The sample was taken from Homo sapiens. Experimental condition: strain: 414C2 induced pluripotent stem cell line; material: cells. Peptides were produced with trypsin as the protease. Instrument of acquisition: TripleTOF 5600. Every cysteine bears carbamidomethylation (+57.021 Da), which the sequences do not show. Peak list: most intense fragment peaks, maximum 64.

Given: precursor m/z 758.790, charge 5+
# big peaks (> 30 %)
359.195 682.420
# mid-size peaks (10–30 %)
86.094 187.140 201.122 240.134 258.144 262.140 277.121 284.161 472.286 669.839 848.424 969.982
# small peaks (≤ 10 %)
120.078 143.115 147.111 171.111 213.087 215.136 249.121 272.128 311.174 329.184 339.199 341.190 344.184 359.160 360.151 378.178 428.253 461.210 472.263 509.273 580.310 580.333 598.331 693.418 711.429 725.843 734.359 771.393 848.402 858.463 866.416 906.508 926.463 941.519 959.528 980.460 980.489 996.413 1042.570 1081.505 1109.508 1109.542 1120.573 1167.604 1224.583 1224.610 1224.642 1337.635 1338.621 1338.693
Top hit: VASVASTLETTFETISTLSGVDLENGTCSHPLIPDK
Match confidence: fairly confident
PTMs: only the fixed ones
Calculated mass: 3788.8666 Da
Marked peaks: y1 +K 147.111; y2 +D 262.140; y3 +P 359.195; y4 +I 472.286; y6 +PL 682.420; y8 +SH 906.508; y10 +TC 1167.604; y11 +G 1224.610; y12 +N 1338.621; y12 2+ 669.839; y13 2+ +E 734.359; y15 2+ +DL 848.402; y17 2+ +GV 926.463; y18 2+ +S 969.982; y21 2+ +STL 1120.573; b2 +VA 171.111; b3 +S 258.144; b5 +VA 428.253; b9 858.463; b10 +T 959.528; y3-H2O 341.190; y13-NH3 2+ 725.843; b3-H2O 240.134; b4-H2O 339.199; b7-H2O 598.331; b10-H2O 941.519; PD internal 213.087; GVD internal 272.128; FE internal 277.121; ASVA internal 329.184; TLE internal 344.184; SGVD internal 359.160; L/I immonium 86.094; F immonium 120.078